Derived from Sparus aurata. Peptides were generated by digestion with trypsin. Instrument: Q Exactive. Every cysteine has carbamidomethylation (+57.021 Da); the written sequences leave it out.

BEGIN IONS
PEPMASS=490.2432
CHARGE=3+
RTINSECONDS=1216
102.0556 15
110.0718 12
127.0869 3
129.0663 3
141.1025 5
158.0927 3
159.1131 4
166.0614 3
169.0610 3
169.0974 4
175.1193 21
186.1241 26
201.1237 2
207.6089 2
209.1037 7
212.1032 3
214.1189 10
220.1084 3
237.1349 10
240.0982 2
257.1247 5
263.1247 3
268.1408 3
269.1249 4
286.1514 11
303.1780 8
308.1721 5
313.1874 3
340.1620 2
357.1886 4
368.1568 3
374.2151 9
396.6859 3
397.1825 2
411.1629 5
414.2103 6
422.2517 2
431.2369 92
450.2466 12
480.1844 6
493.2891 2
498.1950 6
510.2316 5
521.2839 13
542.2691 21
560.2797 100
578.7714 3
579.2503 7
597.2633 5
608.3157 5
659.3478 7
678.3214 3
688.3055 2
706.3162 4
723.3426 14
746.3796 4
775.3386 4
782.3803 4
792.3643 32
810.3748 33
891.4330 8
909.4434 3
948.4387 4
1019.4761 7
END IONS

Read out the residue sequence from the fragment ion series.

Neutral precursor mass: 1467.708 Da, from m/z 490.2432 at charge 3+.

Series: y; read from: C-terminus; start: water plus a proton (19.018):
y1 175.1193: +156.1015 = R
y2 303.1780: +128.0587 = Q
y3 374.2151: +71.0371 = A
y4 431.2369: +57.0218 = G
y5 560.2797: +129.0428 = E
y6 659.3478: +99.0681 = V
y7 746.3796: +87.0318 = S
y9 948.4387: +202.0591 = perhaps A + M, or D + S (order unknown)
y10 1019.4761: +71.0374 = A
From the last y ion up to MH+: 449.24 = a gap of unknown composition

From the N-terminus, the b series, with one proton (1.007) as its origin:
b2 214.1189: +213.1116 = perhaps G + R, or N + V (order unknown)
b3 313.1874: +99.0685 = V
b4 450.2466: +137.0592 = H
b5 521.2839: +71.0373 = A
b6 608.3157: +87.0318 = S
b7 723.3426: +115.0269 = D
b8 810.3748: +87.0322 = S
b9 909.4434: +99.0686 = V

Reading, N- to C-terminus: <213.1116>VHASDSVEGAQR (unresolved stretches are given as masses).

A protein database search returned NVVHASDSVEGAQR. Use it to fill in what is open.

213.1116 = NV (calculated 213.111)
Total: 1467.707 Da calculated, 1467.708 Da from the precursor.

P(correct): 99%
Peaks accounted for: 102.06 Imm-E | 110.07 Imm-H | 129.07 internal-GA | 158.09 y1-17 | 175.12 y1 | 186.12 a2 | 207.61 y4-17^2 | 209.10 internal-HA | 214.12 b2 | 237.13 internal-VH | 257.12 internal-GAQ | 286.15 y2-17 | 303.18 y2 | 308.17 internal-VHA | 313.19 b3 | 357.19 y3-17 | 374.22 y3 | 396.69 b8-18^2 | 397.18 b8-17^2 | 411.16 internal-HASD | 414.21 y4-17 | 422.25 a4 | 431.24 y4 | 450.25 b4 | 493.29 a5 | 521.28 b5 | 542.27 y5-18 | 560.28 y5 | 578.77 y11^2 | 608.32 b6 | 659.35 y6 | 706.32 b7-17 | 723.34 b7 | 746.38 y7 | 782.38 a8 | 792.36 b8-18 | 810.37 b8 | 891.43 b9-18 | 909.44 b9 | 948.44 y9 | 1019.48 y10